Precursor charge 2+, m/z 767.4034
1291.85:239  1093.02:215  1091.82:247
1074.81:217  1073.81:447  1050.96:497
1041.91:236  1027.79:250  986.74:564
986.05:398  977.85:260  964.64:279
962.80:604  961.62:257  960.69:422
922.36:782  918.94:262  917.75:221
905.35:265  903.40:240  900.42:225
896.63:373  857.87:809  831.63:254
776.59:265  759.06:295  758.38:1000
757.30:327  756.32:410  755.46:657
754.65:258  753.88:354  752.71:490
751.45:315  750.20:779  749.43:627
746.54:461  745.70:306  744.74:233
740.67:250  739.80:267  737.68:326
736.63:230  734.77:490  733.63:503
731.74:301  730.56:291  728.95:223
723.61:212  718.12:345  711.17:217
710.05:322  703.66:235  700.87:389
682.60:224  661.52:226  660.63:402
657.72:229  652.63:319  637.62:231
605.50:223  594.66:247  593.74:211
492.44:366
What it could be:
  LESLESVDLSGSLGK [75%]
  none of these [25%]
Measured neutral mass: 1532.792 Da
Annotated peaks:
776.59,y8
962.80,y10
986.74,b9
1073.81,b10
1074.81,b10+i
1091.82,y11
1093.02,y11+i
1291.85,y13

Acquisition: Derived from Selaginella moellendorffii. The sample: run type: fraction series; material: green tissue; extract: native protein extract, size exclusion chromatography; fraction: SEC fraction 20. Digestion was done with trypsin. Spectra from Orbitrap Fusion Lumos. Expect fragment mass errors of up to 0.5 m/z.